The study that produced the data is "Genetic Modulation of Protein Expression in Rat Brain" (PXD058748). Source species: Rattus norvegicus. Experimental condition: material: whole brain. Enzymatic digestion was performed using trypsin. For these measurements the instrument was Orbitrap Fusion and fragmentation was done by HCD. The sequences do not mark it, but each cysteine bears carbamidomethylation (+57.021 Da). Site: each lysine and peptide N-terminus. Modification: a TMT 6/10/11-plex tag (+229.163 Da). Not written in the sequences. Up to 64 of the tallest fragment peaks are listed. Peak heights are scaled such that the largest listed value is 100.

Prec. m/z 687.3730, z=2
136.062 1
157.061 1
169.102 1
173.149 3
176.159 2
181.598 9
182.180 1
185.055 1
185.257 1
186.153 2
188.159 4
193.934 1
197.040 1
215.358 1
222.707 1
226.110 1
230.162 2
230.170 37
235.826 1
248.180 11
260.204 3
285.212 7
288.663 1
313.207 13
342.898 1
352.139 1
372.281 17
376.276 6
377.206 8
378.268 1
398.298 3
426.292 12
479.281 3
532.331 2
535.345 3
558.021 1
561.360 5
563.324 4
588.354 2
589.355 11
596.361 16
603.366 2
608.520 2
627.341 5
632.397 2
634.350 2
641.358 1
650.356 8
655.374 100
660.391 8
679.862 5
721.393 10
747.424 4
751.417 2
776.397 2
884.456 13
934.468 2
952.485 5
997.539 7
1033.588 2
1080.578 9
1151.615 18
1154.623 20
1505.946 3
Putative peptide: M(+15.99)IYEESK
Estimated probability: 0.90
Other candidates: n/a
Modifications: oxidation on M1
Formula: C55[13C]8H102N10[15N]2O19S
Calculated monoisotopic mass: 1372.7314 Da
Mass error: +0.0 ppm
From protein: Cyclic AMP-responsive element-binding protein 5 (Creb5, A0ABK0LPZ0)
Protein positions: 1-7
Species: Rattus norvegicus
Neutral mass: 1372.731 Da
Order not shown by the fragments: E4-S6
Assigned peaks: [(230.170, "tag ion"), (376.276, "y1"), (377.206, "b1"), (426.292, "b2-CH4SO"), (589.355, "b3-CH4SO"), (655.374, "parent-CH4SO++"), (721.393, "y4"), (884.456, "y5"), (934.468, "b6-CH4SO"), (997.539, "y6")]